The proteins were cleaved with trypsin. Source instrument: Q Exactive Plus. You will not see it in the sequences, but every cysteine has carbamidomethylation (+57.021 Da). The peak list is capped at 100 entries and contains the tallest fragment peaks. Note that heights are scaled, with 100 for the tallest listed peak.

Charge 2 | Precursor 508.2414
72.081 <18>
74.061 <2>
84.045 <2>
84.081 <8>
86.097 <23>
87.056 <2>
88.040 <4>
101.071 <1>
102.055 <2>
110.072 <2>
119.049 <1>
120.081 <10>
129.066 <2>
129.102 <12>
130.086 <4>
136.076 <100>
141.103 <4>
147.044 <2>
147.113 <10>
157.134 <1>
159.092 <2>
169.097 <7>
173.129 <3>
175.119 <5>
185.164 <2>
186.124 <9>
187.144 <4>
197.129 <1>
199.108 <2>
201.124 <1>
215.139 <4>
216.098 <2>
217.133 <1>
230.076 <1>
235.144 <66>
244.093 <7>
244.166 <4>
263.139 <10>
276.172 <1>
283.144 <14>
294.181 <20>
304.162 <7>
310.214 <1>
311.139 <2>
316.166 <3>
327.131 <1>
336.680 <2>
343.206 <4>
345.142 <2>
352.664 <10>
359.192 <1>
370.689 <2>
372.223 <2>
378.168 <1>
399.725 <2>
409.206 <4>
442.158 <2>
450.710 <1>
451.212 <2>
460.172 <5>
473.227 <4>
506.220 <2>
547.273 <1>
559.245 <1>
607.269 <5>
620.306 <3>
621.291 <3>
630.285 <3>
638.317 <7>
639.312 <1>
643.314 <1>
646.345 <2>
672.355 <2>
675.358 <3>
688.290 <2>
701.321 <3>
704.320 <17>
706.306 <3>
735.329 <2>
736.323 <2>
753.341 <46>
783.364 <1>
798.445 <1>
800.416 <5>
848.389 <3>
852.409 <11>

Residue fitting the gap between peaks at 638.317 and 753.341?
Observed 115.024, residue mass 115.027, matched to aspartate (D).

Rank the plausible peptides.
YVDQTDFK, firm

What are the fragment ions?
72.081 immonium V; 74.061 immonium T; 84.045 immonium Q-17; 84.081 immonium K-17; 88.040 immonium D; 101.071 immonium Q; 120.081 immonium F; 129.102 y1-18; 130.086 y1-17; 136.076 immonium Y; 147.113 y1; 216.098 int(DQ-28); 235.144 a2; 244.093 int(DQ); 263.139 b2; 276.172 y2-18; 294.181 y2; 327.131 int(DQT-18); 345.142 int(DQT); 378.168 b3; 409.206 y3; 506.220 b4; 607.269 b5; 620.306 y5-18; 621.291 y5-17; 638.317 y5; 735.329 y6-18; 736.323 y6-17; 753.341 y6; 852.409 y7

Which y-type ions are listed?
y1, y2, y3, y5, y6 and y7.

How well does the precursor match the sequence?
The theoretical value, m/z 508.2402, yields a relative error of +2.4 ppm.

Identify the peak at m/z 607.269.
The m/z 607.269 peak is b5, meaning the first 5 residues (YVDQT), charge 1+.